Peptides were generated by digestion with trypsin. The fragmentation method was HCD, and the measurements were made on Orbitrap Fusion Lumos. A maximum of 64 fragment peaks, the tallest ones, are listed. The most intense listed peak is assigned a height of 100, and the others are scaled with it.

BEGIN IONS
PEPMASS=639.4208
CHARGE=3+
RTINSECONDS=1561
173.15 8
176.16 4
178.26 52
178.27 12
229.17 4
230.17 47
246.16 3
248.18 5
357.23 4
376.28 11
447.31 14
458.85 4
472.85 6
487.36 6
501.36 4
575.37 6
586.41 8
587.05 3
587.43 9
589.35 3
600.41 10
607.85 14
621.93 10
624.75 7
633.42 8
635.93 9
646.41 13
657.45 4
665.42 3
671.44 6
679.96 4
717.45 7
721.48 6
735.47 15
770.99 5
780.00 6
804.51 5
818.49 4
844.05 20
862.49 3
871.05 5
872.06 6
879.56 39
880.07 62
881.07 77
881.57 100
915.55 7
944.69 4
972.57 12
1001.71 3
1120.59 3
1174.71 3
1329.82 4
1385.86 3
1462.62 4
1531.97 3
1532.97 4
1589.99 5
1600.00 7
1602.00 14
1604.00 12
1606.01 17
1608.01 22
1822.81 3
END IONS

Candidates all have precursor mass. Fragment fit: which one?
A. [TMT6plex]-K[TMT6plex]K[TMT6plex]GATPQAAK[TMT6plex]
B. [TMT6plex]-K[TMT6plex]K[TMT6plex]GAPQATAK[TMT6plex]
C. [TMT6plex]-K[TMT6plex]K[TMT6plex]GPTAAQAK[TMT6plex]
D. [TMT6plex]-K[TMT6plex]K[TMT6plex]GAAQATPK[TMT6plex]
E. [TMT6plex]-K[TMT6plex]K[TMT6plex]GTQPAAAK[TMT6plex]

The answer is C, [TMT6plex]-K[TMT6plex]K[TMT6plex]GPTAAQAK[TMT6plex]. Series b and y, matched ions: 15 for A, 13 for B, 20 for C, 11 for D and 13 for E.

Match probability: 0.99
Explained peaks:
ion	m/z
intact tag	230.17
y1	376.28
y2	447.31
b2^2+	472.85
b3^2+	501.36
y3	575.37
b1	587.43
b5^2+	600.41
parent-H2O^3+	633.42
b6^2+	635.93
y4	646.41
y9^2+	665.42
b7^2+	671.44
y5	717.45
b8^2+	735.47
b9^2+	770.99
y6	818.49
y7	915.55
b2	944.69
y8	972.57
b3	1001.71
y9	1329.82